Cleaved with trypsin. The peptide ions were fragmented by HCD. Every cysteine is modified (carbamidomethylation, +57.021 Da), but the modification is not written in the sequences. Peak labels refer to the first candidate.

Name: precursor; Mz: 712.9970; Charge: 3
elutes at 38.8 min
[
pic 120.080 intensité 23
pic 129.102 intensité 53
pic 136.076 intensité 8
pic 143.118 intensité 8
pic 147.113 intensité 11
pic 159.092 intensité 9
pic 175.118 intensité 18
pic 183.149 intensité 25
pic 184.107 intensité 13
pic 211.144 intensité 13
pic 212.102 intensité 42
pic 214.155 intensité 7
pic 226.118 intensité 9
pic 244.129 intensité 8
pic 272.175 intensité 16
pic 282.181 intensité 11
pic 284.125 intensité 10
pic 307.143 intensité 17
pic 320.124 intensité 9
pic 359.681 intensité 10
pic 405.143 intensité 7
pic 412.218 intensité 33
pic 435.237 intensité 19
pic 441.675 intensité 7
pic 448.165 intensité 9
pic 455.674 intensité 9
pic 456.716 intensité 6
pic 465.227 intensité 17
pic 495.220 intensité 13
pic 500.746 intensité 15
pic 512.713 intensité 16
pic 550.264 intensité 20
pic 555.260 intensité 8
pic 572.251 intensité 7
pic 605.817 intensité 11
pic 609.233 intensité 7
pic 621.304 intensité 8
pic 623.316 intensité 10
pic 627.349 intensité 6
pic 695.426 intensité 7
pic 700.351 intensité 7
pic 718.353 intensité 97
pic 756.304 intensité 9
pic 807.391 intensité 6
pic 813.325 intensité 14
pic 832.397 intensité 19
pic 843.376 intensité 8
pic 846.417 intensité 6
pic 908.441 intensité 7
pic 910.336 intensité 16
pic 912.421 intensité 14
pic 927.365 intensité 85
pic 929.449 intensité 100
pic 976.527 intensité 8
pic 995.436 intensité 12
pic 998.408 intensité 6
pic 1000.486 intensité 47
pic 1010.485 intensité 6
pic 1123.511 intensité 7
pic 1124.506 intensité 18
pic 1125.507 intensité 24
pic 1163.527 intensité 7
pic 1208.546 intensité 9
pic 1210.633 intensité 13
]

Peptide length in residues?
The peptide has 19 residues.

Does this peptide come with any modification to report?
Yes. To be listed: deamidation on N8.

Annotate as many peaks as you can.
mz,ion
929.449,y8
718.353,y6
927.365,b8
129.102,y1-H2O
1000.486,y9
212.102,PN internal
412.218,PADK internal
183.149,PL-CO internal
120.080,imm F
550.264,y4
832.397,y7
435.237,y3
465.227,y8++
307.143,y2
910.336,b8-NH3
512.713,b9++
500.746,y9++
912.421,y8-NH3
184.107,PN-CO internal
211.144,PL internal
495.220,PNPAD internal
1210.633,y11
605.817,y11++
147.113,y1
282.181,PLA internal
623.316,PNPADK internal
359.681,y6++
284.125,PAD internal
455.674,b8-NH3++
1208.546,b11
320.124,DGF internal
621.304,y5
244.129,KD internal
572.251,PADKC internal
700.351,y6-H2O
456.716,y8-NH3++

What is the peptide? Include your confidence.
* CKDGFFGN[Deamidated]PLAPNPADKCK, probability 99%

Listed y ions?
y1, y2, y3, y4, y5, y6, y7, y8, y9 and y11.

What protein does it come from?
Laminin subunit gamma-1 (LAMC1, P11047), residues 864 to 882.